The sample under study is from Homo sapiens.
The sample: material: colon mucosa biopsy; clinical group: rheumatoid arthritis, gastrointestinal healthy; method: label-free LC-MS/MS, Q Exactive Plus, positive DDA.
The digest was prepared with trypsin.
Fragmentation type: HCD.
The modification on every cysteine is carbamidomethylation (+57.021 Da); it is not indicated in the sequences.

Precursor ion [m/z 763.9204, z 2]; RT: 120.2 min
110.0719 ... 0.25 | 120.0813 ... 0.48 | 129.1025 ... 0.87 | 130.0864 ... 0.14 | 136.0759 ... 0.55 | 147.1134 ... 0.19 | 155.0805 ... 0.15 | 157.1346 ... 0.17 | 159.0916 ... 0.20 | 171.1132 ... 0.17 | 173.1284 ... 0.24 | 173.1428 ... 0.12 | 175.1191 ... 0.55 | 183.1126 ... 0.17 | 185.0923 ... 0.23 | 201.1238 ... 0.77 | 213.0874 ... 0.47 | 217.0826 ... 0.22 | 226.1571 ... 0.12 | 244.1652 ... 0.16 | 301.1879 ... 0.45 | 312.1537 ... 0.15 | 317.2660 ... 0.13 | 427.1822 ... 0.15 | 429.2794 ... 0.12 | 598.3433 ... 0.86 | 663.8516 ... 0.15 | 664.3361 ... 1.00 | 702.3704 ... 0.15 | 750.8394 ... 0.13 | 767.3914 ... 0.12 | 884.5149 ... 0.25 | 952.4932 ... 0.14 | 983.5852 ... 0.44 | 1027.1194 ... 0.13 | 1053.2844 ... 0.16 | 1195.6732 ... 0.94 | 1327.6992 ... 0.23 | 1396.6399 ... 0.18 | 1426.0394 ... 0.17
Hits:
  ISMPDVN(deam)LNLKGPK - 20%
  ISMPDVNLN(deam)LKGPK - 15%
Peak identities (first sequence):
y_1	147.1134
y_2	244.1652
y_3	301.1879
y_4	429.2794
y_8	884.5149
y_9	983.5852
y_11	1195.6732
y_11^2	598.3433
y_12^2	663.8516
b_2	201.1238
y_1-H2O	129.1025
y_1-NH3	130.0864
y_2-H2O	226.1571
b_2-H2O	183.1126
a_2	173.1284
internal PDV	312.1537
internal PDVN(deam)	427.1822